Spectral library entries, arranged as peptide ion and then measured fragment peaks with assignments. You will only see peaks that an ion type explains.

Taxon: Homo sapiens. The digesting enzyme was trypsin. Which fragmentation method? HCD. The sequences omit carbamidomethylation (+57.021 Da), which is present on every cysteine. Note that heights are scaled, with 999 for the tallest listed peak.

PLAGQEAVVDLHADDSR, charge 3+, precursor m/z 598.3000
175.1194	679	y1
183.1497	987	a2
211.1445	478	b2
262.1514	999	y2
350.6550	222	y6²⁺
563.2418	408	y5
700.3020	430	y6
813.3887	273	y7
928.4146	385	y8
1027.4836	439	y9
Estimated probability: 98%